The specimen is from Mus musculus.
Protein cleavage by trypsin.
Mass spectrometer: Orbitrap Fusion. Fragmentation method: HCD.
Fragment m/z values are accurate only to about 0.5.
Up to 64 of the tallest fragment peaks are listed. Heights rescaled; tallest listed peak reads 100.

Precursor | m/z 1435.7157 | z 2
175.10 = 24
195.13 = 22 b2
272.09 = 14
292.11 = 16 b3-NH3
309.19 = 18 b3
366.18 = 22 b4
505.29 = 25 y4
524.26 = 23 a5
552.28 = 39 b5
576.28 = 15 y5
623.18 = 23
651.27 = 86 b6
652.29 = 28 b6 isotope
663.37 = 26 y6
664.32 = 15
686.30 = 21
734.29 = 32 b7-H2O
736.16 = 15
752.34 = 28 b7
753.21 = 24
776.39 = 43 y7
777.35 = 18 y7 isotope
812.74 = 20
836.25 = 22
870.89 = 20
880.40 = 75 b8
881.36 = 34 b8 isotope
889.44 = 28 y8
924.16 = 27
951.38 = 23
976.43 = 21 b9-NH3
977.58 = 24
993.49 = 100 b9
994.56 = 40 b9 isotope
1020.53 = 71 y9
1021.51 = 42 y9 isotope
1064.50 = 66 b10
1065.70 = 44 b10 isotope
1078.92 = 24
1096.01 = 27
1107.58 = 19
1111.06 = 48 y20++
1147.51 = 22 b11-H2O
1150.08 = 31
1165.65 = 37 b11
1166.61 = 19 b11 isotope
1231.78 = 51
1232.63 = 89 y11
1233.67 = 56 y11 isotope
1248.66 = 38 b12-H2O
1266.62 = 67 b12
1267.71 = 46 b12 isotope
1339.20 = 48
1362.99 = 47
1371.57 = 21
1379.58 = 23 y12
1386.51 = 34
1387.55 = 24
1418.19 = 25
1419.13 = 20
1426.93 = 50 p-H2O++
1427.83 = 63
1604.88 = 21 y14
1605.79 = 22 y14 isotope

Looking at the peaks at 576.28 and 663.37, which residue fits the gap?
Delta = 87.09; match: serine (S) (residue mass 87.03).

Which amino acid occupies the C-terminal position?
K = lysine.

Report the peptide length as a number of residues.
26 residues.

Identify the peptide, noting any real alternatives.
GHNGWVTQIATTPQFPDMILSASRDK, very high